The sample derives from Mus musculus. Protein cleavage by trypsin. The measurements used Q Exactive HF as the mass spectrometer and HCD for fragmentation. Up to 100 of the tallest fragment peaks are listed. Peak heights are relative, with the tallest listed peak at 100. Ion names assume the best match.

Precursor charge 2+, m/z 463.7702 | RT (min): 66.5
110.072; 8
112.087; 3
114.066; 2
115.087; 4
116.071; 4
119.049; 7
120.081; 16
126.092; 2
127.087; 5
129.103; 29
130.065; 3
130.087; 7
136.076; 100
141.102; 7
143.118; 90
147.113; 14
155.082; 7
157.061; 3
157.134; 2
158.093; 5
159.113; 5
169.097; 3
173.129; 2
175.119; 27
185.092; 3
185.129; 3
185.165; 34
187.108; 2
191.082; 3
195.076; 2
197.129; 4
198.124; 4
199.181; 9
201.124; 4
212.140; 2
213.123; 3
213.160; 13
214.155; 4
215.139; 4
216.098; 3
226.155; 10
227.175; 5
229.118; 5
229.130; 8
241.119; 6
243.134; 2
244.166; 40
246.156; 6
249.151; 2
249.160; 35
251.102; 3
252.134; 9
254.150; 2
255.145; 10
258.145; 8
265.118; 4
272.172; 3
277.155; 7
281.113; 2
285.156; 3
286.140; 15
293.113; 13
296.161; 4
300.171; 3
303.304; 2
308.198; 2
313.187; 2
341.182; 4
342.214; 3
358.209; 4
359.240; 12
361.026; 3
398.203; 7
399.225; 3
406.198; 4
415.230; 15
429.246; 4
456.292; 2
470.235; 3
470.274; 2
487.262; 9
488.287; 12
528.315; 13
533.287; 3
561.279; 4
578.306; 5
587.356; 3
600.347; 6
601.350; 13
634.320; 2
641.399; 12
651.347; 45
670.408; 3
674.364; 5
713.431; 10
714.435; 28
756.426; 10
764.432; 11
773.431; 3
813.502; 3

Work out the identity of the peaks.
y1: 147.113
y2: 244.166
y3: 358.209
y4: 415.230
y5: 528.315
y6: 641.399
y7: 756.426
b2: 286.140
b3: 399.225
y1-H2O: 129.103
y1-NH3: 130.087
y2-H2O: 226.155
y3-NH3: 341.182
y4-NH3: 398.203
a1: 143.118
a2: 258.145
internal-LGN: 285.156

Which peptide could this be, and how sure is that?
(cam)-LDLLGNPK
Estimated probability: 90%